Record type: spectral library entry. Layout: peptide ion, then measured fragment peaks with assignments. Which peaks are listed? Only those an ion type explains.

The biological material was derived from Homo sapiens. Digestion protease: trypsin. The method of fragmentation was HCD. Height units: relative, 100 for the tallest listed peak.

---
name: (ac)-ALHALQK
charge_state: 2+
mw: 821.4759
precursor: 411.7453
masses: [709.435,676.379,596.351,579.326,548.320,459.292,450.246,442.267,435.234,407.237,388.254,364.198,355.221,336.202,322.187,298.679,290.165,275.171,258.144,257.161,251.150,223.155,209.104,147.113,130.086,129.102,114.055,110.072]
heights: [8,9,56,7,48,57,16,6,100,6,19,68,28,12,23,71,6,14,22,12,17,6,22,44,34,78,5,73]
assignment: ["y6","b6","y5","y5-NH3","b5","y4","HALQ internal","y4-NH3","b4","a4","y3","b3","y6 2+","a3","LHA internal","y5 2+","y5-NH3 2+","y2","y2-NH3","y2-H2O","LH internal","LH-CO internal","HA internal","y1","y1-NH3","y1-H2O","b1","immonium H"]
Confidence: secure

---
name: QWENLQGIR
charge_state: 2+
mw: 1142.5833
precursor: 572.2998
masses: [1015.531,829.451,812.425,700.410,683.383,654.287,586.366,563.293,541.204,473.282,456.257,427.161,345.224,298.118,297.134,287.150,244.093,175.119,159.092,102.055]
heights: [3,43,5,25,4,10,17,100,9,23,3,4,24,25,5,5,3,20,3,5]
assignment: ["y8","y7","y7-NH3","y6","y6-NH3","b5-NH3","y5","prec-H2O 2+","b4-NH3","y4","y4-NH3","b3-NH3","y3","b2-NH3","b2-H2O","a2","EN internal","y1","immonium W","immonium E"]
Confidence: secure